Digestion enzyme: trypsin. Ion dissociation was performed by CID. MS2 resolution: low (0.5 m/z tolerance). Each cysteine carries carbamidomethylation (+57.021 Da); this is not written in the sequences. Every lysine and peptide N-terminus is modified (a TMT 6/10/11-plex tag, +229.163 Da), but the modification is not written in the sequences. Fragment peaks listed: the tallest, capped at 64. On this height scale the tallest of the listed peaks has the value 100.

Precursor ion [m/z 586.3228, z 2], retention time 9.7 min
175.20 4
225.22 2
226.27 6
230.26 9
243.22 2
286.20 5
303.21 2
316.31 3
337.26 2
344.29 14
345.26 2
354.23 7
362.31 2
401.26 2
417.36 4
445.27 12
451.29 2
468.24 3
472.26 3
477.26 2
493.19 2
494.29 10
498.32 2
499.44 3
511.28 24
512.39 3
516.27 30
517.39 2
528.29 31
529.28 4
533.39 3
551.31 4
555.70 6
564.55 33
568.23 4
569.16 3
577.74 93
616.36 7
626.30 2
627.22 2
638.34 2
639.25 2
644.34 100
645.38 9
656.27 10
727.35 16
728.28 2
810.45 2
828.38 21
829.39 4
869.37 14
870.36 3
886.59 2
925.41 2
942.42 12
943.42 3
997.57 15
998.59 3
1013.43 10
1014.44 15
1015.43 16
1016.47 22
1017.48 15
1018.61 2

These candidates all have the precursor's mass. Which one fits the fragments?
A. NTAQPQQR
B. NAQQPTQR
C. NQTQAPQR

Answer: A
How many b and y ions match? 12 for A, 6 for B and 7 for C.

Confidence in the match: secure
Ions assigned: y1 = 175.20 | y4 = 528.29 | y5 = 656.27 | y6 = 727.35 | y7 = 828.38 | b1 = 344.29 | b2 = 445.27 | b3 = 516.27 | b4 = 644.34 | b6 = 869.37 | b7 = 997.57 | y2-NH3 = 286.20 | y4-NH3 = 511.28 | y5-NH3 = 639.25 | y7-H2O = 810.45 | b4-H2O = 626.30 | a1 = 316.31 | a2 = 417.36 | a4 = 616.36 | y4-NH3 isotope = 512.39 | b3 isotope = 517.39 | y4 isotope = 529.28 | b4 isotope = 645.38 | y6 isotope = 728.28 | y7 isotope = 829.39 | b6 isotope = 870.36 | b7 isotope = 998.59